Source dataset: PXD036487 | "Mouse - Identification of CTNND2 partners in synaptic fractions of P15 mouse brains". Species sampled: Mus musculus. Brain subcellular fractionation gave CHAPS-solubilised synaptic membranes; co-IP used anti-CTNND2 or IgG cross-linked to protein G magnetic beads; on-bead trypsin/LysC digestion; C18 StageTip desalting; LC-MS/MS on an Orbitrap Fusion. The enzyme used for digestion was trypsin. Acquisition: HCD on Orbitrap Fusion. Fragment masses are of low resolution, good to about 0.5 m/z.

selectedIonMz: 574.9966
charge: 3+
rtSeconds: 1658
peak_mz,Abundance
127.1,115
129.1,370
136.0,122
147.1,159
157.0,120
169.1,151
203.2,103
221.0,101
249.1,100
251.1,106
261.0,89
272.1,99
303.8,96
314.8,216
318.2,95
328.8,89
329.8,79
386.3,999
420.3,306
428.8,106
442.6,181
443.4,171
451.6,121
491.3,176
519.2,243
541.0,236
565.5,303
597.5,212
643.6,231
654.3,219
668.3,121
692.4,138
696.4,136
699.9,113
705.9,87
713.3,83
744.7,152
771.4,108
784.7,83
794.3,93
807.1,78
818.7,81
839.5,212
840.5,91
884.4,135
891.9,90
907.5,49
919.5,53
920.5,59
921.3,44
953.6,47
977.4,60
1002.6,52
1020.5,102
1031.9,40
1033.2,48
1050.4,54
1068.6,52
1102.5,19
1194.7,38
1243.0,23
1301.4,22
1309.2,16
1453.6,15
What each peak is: y(1) +K (147.1), y(2) +N (261.0), y(3) +G (318.2), y(8) (839.5), y(8) 2+ (420.3), b(2) +AG (129.1), b(5) +RPH (519.2), b(6) 2+ +H (328.8), b(7) +D (771.4), b(7) 2+ (386.3), b(8) +L (884.4), b(9) 2+ +P (491.3), b(10) 2+ +V (541.0), b(11) 2+ +I (597.5), b(12) 2+ +L (654.3), y(8) M+1 (840.5)
Putative peptide: AGRPHHDLPVILVGNK (99%)
Modified residues: none
Chemical formula: C77H127N25O20
Monoisotopic mass: 1721.9689 Da
Precursor mass error: -0.6 ppm
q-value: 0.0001
Protein: GTP-binding protein REM 2 (Rem2, Q8VEL9)
Position in protein: 216-231
Precursor neutral mass: 1721.968 Da
Order taken from the database: A1-G2, R3-H5